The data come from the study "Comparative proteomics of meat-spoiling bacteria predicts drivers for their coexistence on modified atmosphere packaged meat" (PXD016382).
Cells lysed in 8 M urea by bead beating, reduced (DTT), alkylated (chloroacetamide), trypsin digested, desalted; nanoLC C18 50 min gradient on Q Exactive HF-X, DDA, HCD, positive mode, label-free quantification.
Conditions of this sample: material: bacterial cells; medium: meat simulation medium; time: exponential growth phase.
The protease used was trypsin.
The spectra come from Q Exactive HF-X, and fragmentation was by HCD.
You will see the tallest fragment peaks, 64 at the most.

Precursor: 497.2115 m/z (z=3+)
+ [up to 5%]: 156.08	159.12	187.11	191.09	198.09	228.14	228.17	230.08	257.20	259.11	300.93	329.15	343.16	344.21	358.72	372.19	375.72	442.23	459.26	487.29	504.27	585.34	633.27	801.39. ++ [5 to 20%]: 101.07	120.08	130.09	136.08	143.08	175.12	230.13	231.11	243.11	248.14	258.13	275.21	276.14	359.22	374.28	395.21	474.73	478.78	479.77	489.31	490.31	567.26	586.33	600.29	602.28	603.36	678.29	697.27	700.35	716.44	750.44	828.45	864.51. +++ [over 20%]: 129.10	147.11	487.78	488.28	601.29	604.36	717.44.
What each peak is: 175.12 -> y1 | 395.21 -> y3 | 567.26 -> y5 | 697.27 -> b5 | 678.29 -> y6-H2O | 136.08 -> Imm-Y
Likeliest peptide: M(ox)RYDDPEGDYGR 0.90
Modified residues: oxidation on M1 | Elemental formula: C61H88N18O24S | Mass error: +12.5 ppm | Share of listed intensity explained: 7% | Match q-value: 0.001 | Precursor neutral mass: 1488.613 Da | Order not shown by the fragments: M1-D5, P6-E7, G8-D9, Y10-G11